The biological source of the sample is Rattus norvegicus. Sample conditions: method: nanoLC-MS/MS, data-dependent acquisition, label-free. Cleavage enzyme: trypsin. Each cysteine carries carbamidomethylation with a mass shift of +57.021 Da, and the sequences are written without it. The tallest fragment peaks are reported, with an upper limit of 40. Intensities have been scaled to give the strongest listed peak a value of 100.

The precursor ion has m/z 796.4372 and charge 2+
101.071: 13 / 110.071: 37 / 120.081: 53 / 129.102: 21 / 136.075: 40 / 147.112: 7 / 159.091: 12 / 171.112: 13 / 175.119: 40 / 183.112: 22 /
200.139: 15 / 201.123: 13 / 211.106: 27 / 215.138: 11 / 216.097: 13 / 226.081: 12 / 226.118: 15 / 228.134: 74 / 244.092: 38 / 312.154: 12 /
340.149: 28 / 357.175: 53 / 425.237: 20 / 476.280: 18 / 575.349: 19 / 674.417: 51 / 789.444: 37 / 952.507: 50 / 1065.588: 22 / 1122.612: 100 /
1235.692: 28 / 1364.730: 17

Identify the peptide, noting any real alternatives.
LNELGLYDVVSTLR
P(correct): 99%

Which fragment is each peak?
y1 175.119 | y4 476.280 | y5 575.349 | y6 674.417 | y7 789.444 | y8 952.507 | y9 1065.588 | y10 1122.612 | y11 1235.692 | y12 1364.730 | b2 228.134 | b3 357.175 | b2-NH3 211.106 | b3-NH3 340.149 | a2 200.139 | internal-LG 171.112 | internal-TL 215.138 | internal-NE-CO 216.097 | internal-NE-H2O 226.081 | internal-NE 244.092 | Y immonium 136.075